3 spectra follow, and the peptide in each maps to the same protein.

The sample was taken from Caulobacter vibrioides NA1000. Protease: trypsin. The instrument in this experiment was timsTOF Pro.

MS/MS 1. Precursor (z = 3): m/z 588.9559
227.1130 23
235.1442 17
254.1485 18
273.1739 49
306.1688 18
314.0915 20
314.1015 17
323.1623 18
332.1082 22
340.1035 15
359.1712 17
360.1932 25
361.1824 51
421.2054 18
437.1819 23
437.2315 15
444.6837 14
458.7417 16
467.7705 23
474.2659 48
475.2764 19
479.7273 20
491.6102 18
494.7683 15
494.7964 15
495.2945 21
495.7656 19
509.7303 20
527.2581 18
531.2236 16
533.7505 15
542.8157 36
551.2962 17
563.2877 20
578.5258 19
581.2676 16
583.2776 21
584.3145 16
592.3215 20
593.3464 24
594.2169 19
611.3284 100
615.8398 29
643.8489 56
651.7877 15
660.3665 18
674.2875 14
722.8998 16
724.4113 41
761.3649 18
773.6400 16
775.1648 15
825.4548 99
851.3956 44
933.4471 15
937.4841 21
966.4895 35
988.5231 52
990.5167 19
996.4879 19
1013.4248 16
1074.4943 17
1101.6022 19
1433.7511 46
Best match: DTDFGGALYTLHLGER
P(correct): 0.99
Assignments:
y5: 611.3284
y7: 825.4548
y12++: 643.8489
y8: 988.5231
y3: 361.1824
y4: 474.2659
y13: 1433.7511
y6: 724.4113
b3: 332.1082
p-NH3+++: 583.2776
y9: 1101.6022
y5++: 306.1688
b3-H2O: 314.1015
y9++: 551.2962
y8++: 494.7683

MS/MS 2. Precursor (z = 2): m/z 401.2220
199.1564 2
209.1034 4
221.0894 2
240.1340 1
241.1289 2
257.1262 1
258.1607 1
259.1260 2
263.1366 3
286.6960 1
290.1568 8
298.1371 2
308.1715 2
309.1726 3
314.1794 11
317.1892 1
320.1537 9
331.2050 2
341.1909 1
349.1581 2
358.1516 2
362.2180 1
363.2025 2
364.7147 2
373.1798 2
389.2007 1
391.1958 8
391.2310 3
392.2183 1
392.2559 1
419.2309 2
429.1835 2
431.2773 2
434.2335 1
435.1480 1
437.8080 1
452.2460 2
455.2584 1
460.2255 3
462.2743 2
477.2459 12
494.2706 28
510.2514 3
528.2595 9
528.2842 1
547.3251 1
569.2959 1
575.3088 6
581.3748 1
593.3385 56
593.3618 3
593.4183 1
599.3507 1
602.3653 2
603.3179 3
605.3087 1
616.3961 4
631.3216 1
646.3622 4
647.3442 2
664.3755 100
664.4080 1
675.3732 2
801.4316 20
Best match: HAVYGVR
P(correct): 0.99
Assignments:
y6: 664.3755
y5: 593.3385
y4: 494.2706
p: 801.4316
y4-NH3: 477.2459
y3-NH3: 314.1794
b5: 528.2595
b3-H2O: 290.1568
int AVYG: 391.1958
b2: 209.1034
b5-H2O: 510.2514
int VY: 263.1366
int YG: 221.0894
y6-NH3: 647.3442
int VYGV: 419.2309
b3: 308.1715
y3: 331.2050
p-H2O++: 392.2183

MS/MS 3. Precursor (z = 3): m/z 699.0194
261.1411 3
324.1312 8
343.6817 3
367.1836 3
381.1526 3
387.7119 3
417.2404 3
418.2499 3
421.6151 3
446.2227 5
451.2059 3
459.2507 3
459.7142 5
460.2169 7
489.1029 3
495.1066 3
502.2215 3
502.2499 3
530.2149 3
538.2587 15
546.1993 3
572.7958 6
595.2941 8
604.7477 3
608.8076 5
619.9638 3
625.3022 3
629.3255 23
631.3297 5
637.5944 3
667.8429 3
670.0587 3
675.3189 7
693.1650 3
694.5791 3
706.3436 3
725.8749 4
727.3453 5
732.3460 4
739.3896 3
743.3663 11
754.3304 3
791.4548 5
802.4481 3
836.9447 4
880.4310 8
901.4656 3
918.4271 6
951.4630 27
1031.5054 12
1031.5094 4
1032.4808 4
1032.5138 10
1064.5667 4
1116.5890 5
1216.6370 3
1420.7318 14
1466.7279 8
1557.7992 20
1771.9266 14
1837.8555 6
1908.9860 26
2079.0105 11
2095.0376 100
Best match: GEHTIHGWLIAHNPDLER
P(correct): 0.99
Assignments:
p: 2095.0376
y8: 951.4630
y16: 1908.9860
y5: 629.3255
y13: 1557.7992
b5: 538.2587
y15: 1771.9266
y12: 1420.7318
b9: 1031.5054
y6: 743.3663
b9 iso1: 1032.5138
b13: 1466.7279
y7: 880.4310
b3: 324.1312
b6: 675.3189
b10++: 572.7958
b8: 918.4271
b8++: 459.7142
b7: 732.3460
y3: 417.2404
b12-H2O++: 667.8429

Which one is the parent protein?
GNAT-family holdfast biogenesis protein HfsK (hfsK, A0A0H3CE47).

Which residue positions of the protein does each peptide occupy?
DTDFGGALYTLHLGER (225-240), GEHTIHGWLIAHNPDLER (250-267), HAVYGVR (326-332).

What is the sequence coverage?
They account for 41 of the protein's 361 residues (11%).